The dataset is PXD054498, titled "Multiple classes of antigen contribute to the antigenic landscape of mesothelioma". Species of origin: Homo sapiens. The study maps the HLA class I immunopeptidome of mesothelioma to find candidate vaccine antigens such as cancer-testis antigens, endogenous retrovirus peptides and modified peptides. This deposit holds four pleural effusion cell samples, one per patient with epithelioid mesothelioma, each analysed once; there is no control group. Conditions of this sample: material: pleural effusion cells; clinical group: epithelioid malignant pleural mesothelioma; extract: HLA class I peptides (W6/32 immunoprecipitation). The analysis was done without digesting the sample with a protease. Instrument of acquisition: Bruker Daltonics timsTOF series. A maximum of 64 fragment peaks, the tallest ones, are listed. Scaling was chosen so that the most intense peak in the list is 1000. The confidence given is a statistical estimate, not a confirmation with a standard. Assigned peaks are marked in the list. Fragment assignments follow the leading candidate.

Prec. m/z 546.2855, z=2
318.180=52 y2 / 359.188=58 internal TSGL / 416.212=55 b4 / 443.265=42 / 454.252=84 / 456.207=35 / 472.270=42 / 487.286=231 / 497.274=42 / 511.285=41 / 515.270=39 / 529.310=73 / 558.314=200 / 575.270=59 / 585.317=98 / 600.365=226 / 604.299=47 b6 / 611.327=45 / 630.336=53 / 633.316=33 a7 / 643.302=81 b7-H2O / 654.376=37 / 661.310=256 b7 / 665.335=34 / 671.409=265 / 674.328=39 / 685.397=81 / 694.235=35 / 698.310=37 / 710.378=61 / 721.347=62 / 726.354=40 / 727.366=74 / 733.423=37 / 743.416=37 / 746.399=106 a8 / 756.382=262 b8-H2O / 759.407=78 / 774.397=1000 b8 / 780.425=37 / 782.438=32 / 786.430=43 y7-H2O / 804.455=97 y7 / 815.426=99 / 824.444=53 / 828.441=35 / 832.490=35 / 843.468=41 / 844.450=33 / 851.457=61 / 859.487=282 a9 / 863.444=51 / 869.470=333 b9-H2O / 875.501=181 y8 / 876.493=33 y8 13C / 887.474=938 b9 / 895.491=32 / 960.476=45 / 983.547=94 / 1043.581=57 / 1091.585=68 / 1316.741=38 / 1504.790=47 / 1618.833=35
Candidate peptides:
1. SEAKTSGLLW, probability 99%
PTMs: none
Elemental formula: C49H78N12O16
Share of listed intensity explained: 55%
Source protein: Calcium uniporter regulatory subunit MCUb, mitochondrial (MCUB, Q9NWR8)
Position in protein: 213-222
Organism: Homo sapiens
Observed mass: 1090.556 Da
Order not fixed by the main ion series: S1-E2, T5-S6